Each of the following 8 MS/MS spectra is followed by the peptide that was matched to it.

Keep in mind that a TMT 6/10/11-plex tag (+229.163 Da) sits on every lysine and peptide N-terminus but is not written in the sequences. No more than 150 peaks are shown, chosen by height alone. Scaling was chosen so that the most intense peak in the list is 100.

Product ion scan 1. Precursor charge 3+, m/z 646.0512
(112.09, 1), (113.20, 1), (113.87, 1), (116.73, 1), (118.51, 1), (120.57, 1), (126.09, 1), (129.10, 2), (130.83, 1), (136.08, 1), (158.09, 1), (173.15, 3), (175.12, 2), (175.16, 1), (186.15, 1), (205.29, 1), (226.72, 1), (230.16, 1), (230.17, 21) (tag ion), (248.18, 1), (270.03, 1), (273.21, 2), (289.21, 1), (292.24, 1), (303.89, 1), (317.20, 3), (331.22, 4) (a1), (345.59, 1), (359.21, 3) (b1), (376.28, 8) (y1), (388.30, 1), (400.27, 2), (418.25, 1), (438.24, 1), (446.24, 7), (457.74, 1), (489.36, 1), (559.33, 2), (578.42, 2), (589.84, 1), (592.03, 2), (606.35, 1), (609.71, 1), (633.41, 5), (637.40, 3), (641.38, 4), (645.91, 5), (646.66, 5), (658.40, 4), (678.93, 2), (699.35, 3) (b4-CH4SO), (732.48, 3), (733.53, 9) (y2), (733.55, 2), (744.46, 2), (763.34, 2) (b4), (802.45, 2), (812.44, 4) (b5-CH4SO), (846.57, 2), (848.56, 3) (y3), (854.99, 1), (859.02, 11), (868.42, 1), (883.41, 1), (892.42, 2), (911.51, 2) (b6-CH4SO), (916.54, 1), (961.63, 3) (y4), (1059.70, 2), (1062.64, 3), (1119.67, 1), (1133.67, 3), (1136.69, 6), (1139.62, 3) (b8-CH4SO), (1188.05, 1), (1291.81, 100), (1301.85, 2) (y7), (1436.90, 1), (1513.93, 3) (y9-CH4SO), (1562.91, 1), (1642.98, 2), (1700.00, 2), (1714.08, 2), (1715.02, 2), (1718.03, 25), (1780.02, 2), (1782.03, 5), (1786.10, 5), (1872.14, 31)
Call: EM[Oxidation]EQLVLDKK, probability 90%
Molecular formula: C77[13C]12H153N16[15N]3O25S | Calculated monoisotopic mass: 1935.1319 Da | Mass error: -0.1 ppm | Source protein: Synapse-associated protein 1 (SYAP1, A0A8C0SKE8)

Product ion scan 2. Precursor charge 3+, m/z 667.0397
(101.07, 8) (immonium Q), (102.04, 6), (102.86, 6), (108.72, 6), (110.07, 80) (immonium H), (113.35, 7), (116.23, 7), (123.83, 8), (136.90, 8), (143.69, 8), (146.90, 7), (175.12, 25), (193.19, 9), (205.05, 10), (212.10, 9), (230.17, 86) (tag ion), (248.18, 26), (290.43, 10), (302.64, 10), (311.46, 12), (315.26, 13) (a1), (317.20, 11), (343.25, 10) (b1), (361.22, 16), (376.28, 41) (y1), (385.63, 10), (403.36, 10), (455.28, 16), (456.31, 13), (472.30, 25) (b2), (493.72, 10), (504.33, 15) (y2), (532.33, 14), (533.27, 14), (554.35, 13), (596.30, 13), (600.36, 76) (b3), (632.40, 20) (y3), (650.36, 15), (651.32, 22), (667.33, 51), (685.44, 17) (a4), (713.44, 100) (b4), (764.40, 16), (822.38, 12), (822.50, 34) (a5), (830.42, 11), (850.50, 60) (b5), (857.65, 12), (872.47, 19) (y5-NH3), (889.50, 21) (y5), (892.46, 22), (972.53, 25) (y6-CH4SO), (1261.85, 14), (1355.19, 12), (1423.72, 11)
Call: LEQLHIM[Oxidation]QEQQK, probability 99%
Molecular formula: C81[13C]8H149N21[15N]2O26S | Calculated monoisotopic mass: 1998.0974 Da | Mass error: -0.1 ppm

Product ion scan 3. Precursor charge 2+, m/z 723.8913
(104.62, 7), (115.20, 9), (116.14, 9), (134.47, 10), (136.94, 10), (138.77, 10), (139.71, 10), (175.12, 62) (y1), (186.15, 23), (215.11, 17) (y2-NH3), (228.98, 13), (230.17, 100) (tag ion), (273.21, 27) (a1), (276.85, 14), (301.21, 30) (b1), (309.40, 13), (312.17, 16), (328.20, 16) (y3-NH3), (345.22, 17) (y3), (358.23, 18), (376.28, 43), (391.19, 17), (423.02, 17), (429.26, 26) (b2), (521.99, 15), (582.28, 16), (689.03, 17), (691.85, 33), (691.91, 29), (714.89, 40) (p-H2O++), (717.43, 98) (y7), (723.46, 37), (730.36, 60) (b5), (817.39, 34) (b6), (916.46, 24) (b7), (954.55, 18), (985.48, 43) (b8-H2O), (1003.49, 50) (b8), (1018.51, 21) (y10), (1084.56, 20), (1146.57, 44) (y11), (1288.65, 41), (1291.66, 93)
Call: AQEGDSVSVIGR, probability 99%
Molecular formula: C57[13C]4H104N17[15N]O22 | Calculated monoisotopic mass: 1445.7677 Da | Mass error: +0.2 ppm

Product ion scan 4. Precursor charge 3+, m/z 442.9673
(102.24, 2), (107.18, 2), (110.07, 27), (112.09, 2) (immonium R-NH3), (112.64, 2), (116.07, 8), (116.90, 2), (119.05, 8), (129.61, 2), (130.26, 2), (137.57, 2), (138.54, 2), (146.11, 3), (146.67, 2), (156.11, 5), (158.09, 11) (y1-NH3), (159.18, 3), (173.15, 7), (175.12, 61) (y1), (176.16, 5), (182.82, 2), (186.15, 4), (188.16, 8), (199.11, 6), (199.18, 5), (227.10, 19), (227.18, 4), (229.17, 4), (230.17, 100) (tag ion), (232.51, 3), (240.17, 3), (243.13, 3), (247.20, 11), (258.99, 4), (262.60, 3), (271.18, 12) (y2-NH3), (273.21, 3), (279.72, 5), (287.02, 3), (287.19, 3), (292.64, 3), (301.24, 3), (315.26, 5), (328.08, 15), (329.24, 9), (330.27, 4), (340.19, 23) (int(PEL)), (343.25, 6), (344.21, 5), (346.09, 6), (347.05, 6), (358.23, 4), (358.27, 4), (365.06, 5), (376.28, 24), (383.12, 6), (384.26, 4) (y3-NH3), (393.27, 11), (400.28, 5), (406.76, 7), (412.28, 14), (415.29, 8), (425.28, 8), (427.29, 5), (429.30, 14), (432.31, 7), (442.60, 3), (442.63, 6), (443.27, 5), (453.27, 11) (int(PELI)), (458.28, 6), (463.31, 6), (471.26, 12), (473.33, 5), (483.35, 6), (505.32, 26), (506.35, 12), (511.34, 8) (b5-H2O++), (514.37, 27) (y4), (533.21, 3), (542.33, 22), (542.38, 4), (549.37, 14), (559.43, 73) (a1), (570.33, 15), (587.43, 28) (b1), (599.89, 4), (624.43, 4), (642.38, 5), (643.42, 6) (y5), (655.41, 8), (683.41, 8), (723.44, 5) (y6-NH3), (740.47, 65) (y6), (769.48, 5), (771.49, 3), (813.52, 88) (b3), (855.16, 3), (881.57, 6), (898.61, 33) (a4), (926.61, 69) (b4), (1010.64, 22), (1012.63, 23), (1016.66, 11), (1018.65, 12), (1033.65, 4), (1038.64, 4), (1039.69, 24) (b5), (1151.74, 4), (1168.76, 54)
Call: KPELILR, probability 95%
Molecular formula: C56[13C]8H113N13[15N]2O14 | Calculated monoisotopic mass: 1325.8801 Da | Mass error: +0.0 ppm

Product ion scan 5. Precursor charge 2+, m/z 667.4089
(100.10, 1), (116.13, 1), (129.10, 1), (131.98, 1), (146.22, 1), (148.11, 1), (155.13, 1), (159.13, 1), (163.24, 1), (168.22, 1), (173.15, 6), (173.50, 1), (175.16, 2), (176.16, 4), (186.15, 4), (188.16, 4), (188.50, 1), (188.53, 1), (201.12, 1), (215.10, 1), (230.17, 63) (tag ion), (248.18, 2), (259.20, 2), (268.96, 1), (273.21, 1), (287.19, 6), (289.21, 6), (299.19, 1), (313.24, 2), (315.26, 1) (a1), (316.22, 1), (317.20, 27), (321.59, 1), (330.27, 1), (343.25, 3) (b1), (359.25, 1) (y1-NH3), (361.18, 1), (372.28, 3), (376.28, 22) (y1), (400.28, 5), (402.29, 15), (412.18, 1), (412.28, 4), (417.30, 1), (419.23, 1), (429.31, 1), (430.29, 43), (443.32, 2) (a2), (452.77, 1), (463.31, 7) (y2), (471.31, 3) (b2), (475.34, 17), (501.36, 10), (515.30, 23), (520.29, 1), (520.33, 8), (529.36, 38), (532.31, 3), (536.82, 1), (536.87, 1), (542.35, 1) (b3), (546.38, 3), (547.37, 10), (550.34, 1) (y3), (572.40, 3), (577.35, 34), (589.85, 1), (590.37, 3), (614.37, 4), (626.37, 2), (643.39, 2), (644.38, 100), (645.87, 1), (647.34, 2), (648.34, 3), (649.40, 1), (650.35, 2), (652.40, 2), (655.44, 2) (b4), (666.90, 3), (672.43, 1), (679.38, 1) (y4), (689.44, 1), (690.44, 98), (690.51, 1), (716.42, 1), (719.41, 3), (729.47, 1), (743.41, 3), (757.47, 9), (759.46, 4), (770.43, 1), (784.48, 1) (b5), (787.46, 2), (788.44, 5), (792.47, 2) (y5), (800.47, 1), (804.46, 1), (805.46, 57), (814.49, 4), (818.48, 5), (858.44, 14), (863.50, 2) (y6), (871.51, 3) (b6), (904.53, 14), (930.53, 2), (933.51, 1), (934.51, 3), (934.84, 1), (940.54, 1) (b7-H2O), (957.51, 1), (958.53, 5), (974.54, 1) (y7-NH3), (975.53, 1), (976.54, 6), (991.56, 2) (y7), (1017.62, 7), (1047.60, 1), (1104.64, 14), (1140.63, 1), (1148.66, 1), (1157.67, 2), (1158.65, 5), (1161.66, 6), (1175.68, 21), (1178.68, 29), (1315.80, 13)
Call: LQALESSK, probability 90%
Molecular formula: C53[13C]8H106N12[15N]2O18 | Calculated monoisotopic mass: 1332.8019 Da | Mass error: +1.0 ppm

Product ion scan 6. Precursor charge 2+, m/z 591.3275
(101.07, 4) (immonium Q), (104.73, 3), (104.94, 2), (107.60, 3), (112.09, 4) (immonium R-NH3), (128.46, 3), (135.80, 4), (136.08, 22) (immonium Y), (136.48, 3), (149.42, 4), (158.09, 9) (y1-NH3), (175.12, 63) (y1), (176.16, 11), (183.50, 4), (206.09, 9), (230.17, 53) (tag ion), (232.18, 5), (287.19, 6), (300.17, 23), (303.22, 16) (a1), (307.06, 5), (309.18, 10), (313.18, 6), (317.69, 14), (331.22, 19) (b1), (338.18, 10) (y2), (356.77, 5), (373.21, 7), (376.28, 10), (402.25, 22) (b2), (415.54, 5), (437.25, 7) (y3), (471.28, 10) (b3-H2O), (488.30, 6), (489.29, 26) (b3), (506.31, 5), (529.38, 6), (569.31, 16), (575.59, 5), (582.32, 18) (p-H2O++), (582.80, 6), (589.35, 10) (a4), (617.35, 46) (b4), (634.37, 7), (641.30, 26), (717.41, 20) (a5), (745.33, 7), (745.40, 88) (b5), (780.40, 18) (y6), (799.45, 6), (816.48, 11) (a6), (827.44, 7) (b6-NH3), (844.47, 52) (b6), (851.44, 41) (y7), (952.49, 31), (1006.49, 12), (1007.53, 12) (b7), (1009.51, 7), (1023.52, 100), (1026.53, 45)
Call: TASQQVYR, probability 99%
Molecular formula: C48[13C]4H85N14[15N]O16 | Calculated monoisotopic mass: 1180.6403 Da | Mass error: +0.1 ppm | Source protein: Zona occludens protein 1 (TJP1, A0A8C0M1W4)

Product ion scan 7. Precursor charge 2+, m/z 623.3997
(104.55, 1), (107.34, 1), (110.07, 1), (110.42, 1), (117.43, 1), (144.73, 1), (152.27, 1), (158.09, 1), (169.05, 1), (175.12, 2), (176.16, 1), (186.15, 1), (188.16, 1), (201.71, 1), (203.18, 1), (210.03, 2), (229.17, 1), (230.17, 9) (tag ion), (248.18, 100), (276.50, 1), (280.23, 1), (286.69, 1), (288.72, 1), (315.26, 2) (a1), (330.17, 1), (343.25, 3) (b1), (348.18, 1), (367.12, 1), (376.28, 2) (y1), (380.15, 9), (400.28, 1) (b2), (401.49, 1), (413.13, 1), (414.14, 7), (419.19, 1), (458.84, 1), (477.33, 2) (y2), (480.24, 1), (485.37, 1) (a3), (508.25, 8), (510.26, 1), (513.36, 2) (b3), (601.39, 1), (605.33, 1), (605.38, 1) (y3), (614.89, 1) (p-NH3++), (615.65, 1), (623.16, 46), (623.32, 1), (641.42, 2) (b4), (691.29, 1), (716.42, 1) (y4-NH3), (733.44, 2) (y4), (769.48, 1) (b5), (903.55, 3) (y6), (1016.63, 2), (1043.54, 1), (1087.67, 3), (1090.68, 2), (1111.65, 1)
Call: LGLQQTK, probability 90%
Molecular formula: C50[13C]8H102N12[15N]2O15 | Calculated monoisotopic mass: 1244.7858 Da | Mass error: -0.8 ppm | Source protein: Pseudouridylate synthase RPUSD4, mitochondrial (RPUSD4, A0A8C0SUR0)

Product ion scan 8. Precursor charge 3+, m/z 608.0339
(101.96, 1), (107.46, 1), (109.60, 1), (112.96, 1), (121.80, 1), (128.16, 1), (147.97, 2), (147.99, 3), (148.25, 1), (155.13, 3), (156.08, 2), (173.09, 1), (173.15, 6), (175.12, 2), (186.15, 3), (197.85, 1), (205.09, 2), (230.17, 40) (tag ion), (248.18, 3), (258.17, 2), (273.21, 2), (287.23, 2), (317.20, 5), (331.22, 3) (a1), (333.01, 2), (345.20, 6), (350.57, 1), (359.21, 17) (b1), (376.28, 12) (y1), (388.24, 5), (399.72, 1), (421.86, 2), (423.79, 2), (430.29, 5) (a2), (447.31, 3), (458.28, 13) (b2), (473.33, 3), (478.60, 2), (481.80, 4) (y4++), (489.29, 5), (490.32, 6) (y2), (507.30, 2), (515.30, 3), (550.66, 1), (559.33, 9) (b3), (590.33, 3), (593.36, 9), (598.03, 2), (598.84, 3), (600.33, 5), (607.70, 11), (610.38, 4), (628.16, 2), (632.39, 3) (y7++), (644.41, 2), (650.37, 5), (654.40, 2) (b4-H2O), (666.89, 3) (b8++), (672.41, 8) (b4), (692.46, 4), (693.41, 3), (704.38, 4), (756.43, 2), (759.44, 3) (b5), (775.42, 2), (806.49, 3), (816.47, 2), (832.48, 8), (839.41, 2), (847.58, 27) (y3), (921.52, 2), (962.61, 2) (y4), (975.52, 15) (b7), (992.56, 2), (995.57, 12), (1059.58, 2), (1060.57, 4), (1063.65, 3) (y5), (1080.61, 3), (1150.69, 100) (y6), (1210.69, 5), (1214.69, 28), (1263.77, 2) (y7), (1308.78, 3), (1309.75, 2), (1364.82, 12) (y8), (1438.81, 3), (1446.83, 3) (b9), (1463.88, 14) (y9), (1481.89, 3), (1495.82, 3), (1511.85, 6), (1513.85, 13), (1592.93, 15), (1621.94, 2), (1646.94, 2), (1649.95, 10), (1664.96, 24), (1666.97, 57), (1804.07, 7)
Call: EVTLSTDKNK, probability 99%
Molecular formula: C71[13C]12H143N16[15N]3O25 | Calculated monoisotopic mass: 1821.0816 Da | Mass error: -1.0 ppm | Source protein: Isoleucine--tRNA ligase, cytoplasmic (IARS1, A0A8C0M0E3)

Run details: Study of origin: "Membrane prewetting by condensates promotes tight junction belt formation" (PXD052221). Sample: Canis lupus familiaris. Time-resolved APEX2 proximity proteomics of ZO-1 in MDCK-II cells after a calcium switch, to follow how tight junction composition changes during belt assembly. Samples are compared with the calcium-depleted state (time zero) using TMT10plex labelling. APEX2 biotin-phenol labelling, SP3 digestion with trypsin, TMT10plex labelling, high-pH fractionation into 6 fractions, nanoLC on Orbitrap Fusion Lumos, data-dependent acquisition. Enzyme used for proteolysis: trypsin. The data come from Orbitrap Fusion Lumos.